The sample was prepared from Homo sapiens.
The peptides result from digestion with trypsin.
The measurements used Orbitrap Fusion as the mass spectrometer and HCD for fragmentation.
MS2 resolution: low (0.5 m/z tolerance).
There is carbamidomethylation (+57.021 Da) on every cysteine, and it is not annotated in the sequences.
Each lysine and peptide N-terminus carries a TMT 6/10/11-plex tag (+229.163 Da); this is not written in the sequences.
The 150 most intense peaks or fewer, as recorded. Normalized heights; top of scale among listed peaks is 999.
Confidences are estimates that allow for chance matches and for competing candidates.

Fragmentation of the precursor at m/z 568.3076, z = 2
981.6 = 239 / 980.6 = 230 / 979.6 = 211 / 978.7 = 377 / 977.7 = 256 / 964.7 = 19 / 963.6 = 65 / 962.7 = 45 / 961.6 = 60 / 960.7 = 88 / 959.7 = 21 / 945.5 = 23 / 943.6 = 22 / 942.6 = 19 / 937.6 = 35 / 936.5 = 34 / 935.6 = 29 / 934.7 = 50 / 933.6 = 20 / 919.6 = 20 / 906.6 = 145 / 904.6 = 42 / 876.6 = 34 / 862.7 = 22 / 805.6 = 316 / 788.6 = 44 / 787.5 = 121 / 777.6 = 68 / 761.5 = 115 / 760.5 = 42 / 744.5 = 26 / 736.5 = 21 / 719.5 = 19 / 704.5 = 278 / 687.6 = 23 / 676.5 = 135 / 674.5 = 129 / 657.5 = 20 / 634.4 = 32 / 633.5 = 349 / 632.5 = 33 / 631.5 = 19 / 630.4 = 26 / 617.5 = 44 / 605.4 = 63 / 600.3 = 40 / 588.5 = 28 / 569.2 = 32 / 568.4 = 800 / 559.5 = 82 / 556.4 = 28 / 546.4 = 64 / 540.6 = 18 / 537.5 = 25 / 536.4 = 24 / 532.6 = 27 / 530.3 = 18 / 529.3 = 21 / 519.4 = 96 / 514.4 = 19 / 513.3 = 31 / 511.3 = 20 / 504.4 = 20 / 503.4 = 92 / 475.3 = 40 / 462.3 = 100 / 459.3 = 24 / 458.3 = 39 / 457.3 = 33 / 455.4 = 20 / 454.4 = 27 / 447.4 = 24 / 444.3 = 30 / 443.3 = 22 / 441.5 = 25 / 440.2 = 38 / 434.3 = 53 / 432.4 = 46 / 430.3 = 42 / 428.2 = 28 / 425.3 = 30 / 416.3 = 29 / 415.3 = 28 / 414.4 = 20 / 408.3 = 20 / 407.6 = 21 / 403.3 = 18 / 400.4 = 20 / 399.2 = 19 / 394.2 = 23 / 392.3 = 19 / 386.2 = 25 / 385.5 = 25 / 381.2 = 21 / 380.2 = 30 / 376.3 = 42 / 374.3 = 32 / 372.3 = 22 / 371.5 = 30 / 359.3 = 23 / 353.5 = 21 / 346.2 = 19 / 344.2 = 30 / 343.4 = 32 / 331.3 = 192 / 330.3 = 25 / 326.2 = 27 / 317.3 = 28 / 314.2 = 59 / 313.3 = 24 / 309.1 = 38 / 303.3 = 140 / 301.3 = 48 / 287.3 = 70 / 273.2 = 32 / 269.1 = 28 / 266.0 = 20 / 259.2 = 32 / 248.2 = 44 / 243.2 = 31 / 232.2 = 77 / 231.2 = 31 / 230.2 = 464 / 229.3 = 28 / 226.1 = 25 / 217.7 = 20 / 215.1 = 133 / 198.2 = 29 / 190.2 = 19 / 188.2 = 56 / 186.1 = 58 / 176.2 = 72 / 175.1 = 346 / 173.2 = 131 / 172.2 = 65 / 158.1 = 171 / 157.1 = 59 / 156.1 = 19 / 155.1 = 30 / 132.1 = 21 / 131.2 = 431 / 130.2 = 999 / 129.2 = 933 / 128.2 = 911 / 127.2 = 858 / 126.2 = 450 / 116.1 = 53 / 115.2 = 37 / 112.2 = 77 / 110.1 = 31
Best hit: TMGNATVGR (near certain, 99%)
Modified residues: only the fixed ones
Error: -1.0 ppm
Explained intensity: 20%
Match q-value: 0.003
Species: Homo sapiens
Termini: one end was not made by the enzyme
Fragment ions:
| m/z | ion |
|---|---|
| 175.1 | y1 |
| 232.2 | y2 |
| 303.3 | a1 |
| 313.3 | y3-H2O |
| 314.2 | y3-NH3 |
| 331.3 | y3 or b1 |
| 432.4 | y4 |
| 434.3 | a2 |
| 444.3 | b2-H2O |
| 462.3 | b2 |
| 503.4 | y5 |
| 504.4 | y5 13C |
| 519.4 | b3 |
| 559.5 | precursor-H2O^2 |
| 605.4 | a4 |
| 617.5 | y6 |
| 633.5 | b4 |
| 634.4 | b4 13C |
| 674.5 | y7 |
| 676.5 | a5 |
| 704.5 | b5 |
| 787.5 | b6-H2O or y8-H2O |
| 805.6 | y8 |
| 904.6 | b7 |
| 943.6 | b8-H2O |